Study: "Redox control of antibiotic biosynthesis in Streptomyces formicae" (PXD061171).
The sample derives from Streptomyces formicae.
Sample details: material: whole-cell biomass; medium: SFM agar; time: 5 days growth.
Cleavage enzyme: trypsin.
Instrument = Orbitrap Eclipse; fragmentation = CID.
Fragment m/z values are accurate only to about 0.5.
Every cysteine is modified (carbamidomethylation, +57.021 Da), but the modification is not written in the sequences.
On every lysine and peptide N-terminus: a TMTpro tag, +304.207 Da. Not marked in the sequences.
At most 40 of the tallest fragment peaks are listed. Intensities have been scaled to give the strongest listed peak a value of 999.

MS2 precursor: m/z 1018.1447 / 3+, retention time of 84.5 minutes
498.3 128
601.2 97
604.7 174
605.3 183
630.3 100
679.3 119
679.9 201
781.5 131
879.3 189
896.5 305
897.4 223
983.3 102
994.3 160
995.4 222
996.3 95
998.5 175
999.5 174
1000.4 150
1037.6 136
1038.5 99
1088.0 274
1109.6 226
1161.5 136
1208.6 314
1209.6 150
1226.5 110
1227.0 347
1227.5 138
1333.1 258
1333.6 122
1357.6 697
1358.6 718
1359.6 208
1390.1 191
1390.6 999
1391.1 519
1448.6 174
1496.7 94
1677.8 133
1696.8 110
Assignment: DFVDDVNVSAESLPEHDFMPDDVR
Certainty: 0.99
Not ruled out: none found
PTMs: only the fixed ones | Molecular formula: C126[13C]7H199N31[15N]2O47S | Calculated mass: 3051.4092 Da | Intensity explained: 61% | Backbone bonds with an ion: 11 of 23 | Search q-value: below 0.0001 | From protein: Siderophore synthetase component, ligase (KY5_5929, A0A291QHF0) | Residues: 488-511 | Protein's organism: Streptomyces formicae | Observed mass: 3051.412 Da | Order taken from the database: D1-D4, S9-L13, P14-H16, P20-D22, V23-R24
Identified fragments: 601.2 -> y5, 679.3 -> y11++, 781.5 -> b4, 879.3 -> y7, 896.5 -> b5, 897.4 -> b5 iso1, 994.3 -> y8, 995.4 -> b6, 996.3 -> b6 iso1, 1088.0 -> b17++, 1109.6 -> b7, 1161.5 -> b18++, 1208.6 -> b8, 1209.6 -> b8 iso1, 1227.0 -> b19++, 1357.6 -> y11, 1358.6 -> y11 iso1, 1390.6 -> b22++, 1677.8 -> b13-H2O